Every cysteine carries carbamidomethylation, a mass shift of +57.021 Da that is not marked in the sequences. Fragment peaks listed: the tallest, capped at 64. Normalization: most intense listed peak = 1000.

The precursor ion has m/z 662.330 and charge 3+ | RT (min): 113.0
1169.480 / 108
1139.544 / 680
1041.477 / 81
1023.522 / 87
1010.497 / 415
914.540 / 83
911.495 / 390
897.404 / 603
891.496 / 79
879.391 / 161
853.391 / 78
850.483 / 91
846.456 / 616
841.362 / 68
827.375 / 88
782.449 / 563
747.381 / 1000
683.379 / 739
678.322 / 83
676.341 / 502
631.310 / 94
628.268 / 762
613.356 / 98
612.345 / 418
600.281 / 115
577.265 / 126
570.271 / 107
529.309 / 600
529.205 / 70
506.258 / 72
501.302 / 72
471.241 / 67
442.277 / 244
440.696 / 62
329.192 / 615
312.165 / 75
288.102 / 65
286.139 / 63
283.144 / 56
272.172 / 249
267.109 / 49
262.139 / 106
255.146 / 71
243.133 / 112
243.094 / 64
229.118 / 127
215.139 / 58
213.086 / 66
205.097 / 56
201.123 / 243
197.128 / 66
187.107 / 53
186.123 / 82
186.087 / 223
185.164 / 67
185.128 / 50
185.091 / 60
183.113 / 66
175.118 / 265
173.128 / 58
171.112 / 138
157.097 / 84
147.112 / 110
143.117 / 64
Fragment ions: [(143.117, "int VA-CO"), (171.112, "int VA"), (173.128, "int SI-CO"), (175.118, "y1"), (183.113, "int SI-H2O"), (185.128, "int AL"), (201.123, "int SI"), (215.139, "int LE-CO"), (229.118, "int EV"), (243.133, "int LE"), (255.146, "y2-NH3"), (267.109, "int HE"), (272.172, "y2"), (312.165, "y3-NH3"), (329.192, "y3"), (442.277, "y4"), (529.205, "int FDHE"), (529.309, "y5"), (570.271, "b10^2+"), (600.281, "a5"), (612.345, "y6-CH4SO"), (628.268, "b5"), (676.341, "y6"), (683.379, "y7-CH4SO"), (747.381, "y7"), (782.449, "y8-CH4SO"), (846.456, "y8"), (879.391, "b8-H2O"), (897.404, "b8"), (911.495, "y9-CH4SO"), (1010.497, "b9"), (1139.544, "b10")]
Putative peptide: VFDHEPTALEVAM(ox)SIGPR [0.99]
Modifications: oxidation on M13 | Calculated monoisotopic mass: 1983.9724 Da | Matched intensity: 79% | Bond coverage: 11 of 17 | From protein: Threonine--tRNA ligase (thrS, Q6MML0) | Organism: Bdellovibrio bacteriovorus | Precursor neutral mass: 1983.968 Da

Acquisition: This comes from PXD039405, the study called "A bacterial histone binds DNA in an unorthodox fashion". Recorded for this sample: organism: Bdellovibrio bacteriovorus; material: cells; extract: whole cell extract; method: Q Exactive, HCD, 120 min gradient. Proteins were proteolysed with trypsin. The fragments were produced by HCD.